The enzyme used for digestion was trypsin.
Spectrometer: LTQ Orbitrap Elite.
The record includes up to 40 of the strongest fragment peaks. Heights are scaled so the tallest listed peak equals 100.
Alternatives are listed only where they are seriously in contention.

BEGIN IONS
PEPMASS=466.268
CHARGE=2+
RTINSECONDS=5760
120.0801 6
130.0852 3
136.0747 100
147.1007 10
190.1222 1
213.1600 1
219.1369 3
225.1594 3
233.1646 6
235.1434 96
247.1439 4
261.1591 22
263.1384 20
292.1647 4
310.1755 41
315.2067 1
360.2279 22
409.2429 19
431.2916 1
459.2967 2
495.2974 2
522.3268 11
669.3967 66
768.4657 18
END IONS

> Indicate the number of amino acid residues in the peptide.
It contains 7 residues.

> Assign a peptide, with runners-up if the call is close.
YVFLVYK
Match probability: 0.99

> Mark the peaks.
120.0801 immonium F, 130.0852 y1-NH3+, 136.0747 immonium Y, 213.1600 internal LV, 233.1646 internal FL-CO, 235.1434 a2+, 247.1439 internal VF, 261.1591 internal FL, 263.1384 b2+, 292.1647 y2-H2O+, 310.1755 y2+, 360.2279 internal VFL, 409.2429 y3+, 459.2967 internal VFLV, 522.3268 y4+, 669.3967 y5+, 768.4657 y6+

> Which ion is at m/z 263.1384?
The signal at m/z 263.1384 corresponds to b2+, namely the first 2 residues (YV), charge 1+.

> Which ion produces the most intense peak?
It is immonium Y at m/z 136.0747: the immonium ion of tyrosine.

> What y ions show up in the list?
y2, y3, y4, y5 and y6.

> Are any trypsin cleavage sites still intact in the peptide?
None.